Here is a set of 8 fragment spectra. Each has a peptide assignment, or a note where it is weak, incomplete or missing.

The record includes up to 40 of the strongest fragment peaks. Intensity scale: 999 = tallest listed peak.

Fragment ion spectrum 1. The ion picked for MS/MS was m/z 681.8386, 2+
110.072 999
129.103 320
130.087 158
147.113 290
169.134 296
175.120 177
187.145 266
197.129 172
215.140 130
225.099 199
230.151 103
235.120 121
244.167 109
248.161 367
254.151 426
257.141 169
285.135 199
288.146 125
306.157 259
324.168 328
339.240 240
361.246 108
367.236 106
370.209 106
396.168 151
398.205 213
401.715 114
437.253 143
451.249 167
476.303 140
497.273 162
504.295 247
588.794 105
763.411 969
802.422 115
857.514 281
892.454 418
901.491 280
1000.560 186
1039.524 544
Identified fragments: immonium H 110.072, y7 763.411, y9 1039.524, y8 892.454, b3 324.168, b3-H2O 306.157, y1 175.120, y10++ 588.794
Putative peptide: VSHFEPSSAVFR
ID confidence: 0.90
Precursor error: -7.4 ppm

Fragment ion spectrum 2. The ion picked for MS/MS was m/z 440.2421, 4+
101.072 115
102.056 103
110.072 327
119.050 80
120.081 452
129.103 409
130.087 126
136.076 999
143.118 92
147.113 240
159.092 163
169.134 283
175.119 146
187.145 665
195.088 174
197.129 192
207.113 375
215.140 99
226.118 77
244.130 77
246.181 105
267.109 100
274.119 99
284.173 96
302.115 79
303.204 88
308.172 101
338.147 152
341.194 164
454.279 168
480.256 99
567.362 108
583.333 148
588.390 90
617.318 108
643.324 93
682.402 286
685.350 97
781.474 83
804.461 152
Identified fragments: immonium Y 136.076, a2 187.145, y1-H2O 129.103, immonium H 110.072, y1 147.113, b2-H2O 197.129, int. GH 195.088, y4 454.279, y3 341.194, y1-NH3 130.087, y5 567.362, immonium E 102.056, int. LGH 308.172, b2 215.140, y2 284.173, int. DK 244.130
Putative peptide: TIDKVGGLDEYLLGHK
ID confidence: 0.90
Precursor error: +1.9 ppm

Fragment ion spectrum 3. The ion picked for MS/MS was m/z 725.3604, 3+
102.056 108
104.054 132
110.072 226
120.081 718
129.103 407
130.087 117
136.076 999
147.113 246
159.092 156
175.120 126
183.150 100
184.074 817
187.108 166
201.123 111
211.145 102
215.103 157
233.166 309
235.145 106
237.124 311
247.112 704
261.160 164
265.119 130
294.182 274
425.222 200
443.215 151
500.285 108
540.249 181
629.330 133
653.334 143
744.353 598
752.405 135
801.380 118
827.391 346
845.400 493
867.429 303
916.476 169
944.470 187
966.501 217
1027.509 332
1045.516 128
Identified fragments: immonium Y 136.076, immonium F 120.081, b6 744.353, b7 845.400, y1-H2O 129.103, b7-H2O 827.391, b9-H2O 1027.509, int. TY-CO 237.124, y7 867.429, y2 294.182, y1 147.113, y8 966.501, y3 425.222, b8 944.470, y4 540.249, a8 916.476, int. VD-CO 187.108, int. VD 215.103, int. DVLD 443.215, y5 653.334, y6 752.405, b5 629.330, immonium M 104.054, int. TY 265.119, b9 1045.516, y1-NH3 130.087, int. TV 201.123, b4 500.285, immonium E 102.056
Putative peptide: RLTEEDTVTYVDVLDMFK
ID confidence: 0.99
Precursor error: -0.9 ppm

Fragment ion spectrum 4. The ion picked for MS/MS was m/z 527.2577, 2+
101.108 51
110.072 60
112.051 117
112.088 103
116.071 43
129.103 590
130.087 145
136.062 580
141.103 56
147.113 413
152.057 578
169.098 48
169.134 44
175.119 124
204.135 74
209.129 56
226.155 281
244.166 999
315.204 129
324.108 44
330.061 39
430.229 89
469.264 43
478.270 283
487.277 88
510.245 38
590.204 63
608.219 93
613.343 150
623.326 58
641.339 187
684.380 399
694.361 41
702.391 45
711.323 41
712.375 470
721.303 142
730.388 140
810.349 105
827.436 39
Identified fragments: y2 244.166, y1-H2O 129.103, b7-H3PO4 712.375, y1 147.113, p-H3PO4++ 478.270, y2-H2O 226.155, b6-H3PO4 641.339, y1-NH3 130.087, b6-H2O 721.303, y3 315.204, b7 810.349, immonium R-NH3 112.088, b5-H2O 608.219, int. AP-CO 141.103, immonium K 101.108, int. AP 169.098, b2 324.108
Putative peptide: RS(ph)QSSIAPK
ID confidence: 0.85
Alternative assignments: RSQS(ph)SIAPK, 0.10
Too few site-determining ions to place the modification firmly.
Precursor error: -0.7 ppm

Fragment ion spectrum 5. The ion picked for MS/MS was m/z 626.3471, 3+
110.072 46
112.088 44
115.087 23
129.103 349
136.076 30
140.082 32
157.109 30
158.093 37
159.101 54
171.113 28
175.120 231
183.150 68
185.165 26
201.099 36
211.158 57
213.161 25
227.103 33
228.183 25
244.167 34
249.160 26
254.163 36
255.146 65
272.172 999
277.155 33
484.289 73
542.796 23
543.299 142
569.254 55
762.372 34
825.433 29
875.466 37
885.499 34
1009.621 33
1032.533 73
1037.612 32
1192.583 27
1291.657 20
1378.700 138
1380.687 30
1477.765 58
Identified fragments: y2 272.172, y1 175.120, y9-H2O 1032.533, y2-NH3 255.146, int. PEVQD 569.254, immonium R-NH3 112.088, y1-NH3 158.093, y2-H2O 254.163, int. PE 227.103, a9 1009.621, b9 1037.612, y1-H2O 157.109, y14++ 825.433
Putative peptide: KVSVQERPIPEVQDPR
ID confidence: 0.90
Precursor error: +1.5 ppm

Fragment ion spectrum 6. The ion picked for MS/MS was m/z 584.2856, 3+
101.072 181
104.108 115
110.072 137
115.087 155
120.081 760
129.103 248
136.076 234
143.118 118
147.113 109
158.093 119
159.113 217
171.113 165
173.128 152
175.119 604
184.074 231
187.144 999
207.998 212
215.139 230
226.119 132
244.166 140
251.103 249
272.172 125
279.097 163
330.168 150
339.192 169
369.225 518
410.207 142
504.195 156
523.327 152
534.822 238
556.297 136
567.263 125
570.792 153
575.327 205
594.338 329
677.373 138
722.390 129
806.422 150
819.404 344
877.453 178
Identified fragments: a2 187.144, y1 175.119, y3 369.225, y5 594.338, int. DY-CO 251.103, immonium Y 136.076, b2 215.139, immonium Q 101.072, y8-H3PO4 877.453, y6-H3PO4++ 339.192, int. LG 171.113, int. DY 279.097, y7-H3PO4 806.422, b3 330.168, y6-H3PO4 677.373, int. PQ 226.119, y2 272.172, y1-NH3 158.093, int. LG-CO 143.118
Putative peptide: TLDYLGLAET(ph)PQPPR
ID confidence: 0.99
Precursor error: +0.6 ppm

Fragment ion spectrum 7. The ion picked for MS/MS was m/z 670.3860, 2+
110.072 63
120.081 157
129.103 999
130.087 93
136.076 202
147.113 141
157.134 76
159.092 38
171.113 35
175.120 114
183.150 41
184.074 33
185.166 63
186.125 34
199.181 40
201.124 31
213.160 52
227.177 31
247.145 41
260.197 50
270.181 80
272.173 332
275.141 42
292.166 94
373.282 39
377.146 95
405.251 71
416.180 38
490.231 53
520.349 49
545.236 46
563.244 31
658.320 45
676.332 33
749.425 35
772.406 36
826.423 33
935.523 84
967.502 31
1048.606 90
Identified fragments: y1-H2O 129.103, immonium Y 136.076, immonium F 120.081, y1 147.113, int. NDF 377.146, b2 292.166, y1-NH3 130.087, y9 1048.606, y8 935.523, b3 405.251, int. NDFL 490.231, y2 260.197, y4 520.349, b2-NH3 275.141, y3 373.282, int. SVND 416.180, y6 749.425
Putative peptide: YKLSVNDFLIK
ID confidence: 0.99
Precursor error: +2.0 ppm

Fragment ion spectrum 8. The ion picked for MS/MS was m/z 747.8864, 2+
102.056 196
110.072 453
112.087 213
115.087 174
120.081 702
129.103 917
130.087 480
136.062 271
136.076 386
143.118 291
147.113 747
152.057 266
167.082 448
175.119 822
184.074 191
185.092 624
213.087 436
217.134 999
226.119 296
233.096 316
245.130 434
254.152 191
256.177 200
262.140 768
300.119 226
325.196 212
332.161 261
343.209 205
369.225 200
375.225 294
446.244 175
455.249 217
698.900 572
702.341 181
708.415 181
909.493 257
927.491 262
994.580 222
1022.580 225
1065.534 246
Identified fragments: y1-H2O 129.103, y2 262.140, y1 147.113, p-H3PO4++ 698.900, y1-NH3 130.087, y3 375.225, b9-H3PO4 909.493, b10-H3PO4 1022.580, b9-H3PO4++ 455.249, immonium R-NH3 112.087, b3-H3PO4 325.196, b2 256.177, b7-H3PO4 708.415
Putative peptide: RVS(ph)VGLNNSLIDK
ID confidence: 0.80
Alternative assignments: RVSVGLNNS(ph)LIDK, 0.20
Too few site-determining ions to place the modification firmly.

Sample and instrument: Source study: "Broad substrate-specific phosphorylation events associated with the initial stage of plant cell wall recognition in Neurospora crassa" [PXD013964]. Taxonomy: Neurospora crassa. Protease used: trypsin. Acquired on Q Exactive.